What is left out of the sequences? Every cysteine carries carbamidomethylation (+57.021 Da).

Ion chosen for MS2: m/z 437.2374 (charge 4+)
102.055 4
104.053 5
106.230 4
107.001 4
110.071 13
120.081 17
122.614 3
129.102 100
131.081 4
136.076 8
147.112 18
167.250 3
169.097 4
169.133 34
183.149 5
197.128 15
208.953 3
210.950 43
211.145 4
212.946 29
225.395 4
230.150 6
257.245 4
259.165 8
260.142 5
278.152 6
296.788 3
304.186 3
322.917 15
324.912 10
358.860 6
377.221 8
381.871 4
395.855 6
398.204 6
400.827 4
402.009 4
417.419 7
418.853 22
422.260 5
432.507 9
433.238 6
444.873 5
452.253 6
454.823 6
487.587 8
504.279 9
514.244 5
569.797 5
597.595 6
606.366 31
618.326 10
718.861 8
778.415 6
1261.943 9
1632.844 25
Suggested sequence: LPVNSPMTKGDTKVMK
ID confidence: 99%
Could also be: none found
Mods: none
Elemental formula: C75H132N20O23S2
Monoisotopic mass: 1744.9216 Da
Precursor error: -0.6 ppm
Explained intensity: 41%
Bonds covered: 11 of 15
Protein: Chromogranin-A (Chga, P26339)
Position in protein: 19-34
Taxon: Mus musculus
Annotated peaks: 129.10 is y1-H2O+, 606.37 is y5+, 1632.84 is y15+, 147.11 is y1+, 618.33 is y11++, 504.28 is y9++, 718.86 is y13++, 377.22 is y3+, 778.42 is y7+, 278.15 is y2+, 398.20 is internal PVNS, 260.14 is y7+++, 569.80 is y10++, 183.15 is a2+, 104.05 is Imm-M, 211.15 is b2+

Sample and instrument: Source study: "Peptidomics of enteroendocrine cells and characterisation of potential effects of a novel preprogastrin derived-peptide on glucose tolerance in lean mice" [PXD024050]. The sample comes from Mus musculus. Digestion protocol: none (no protease). The instrument used was Q Exactive.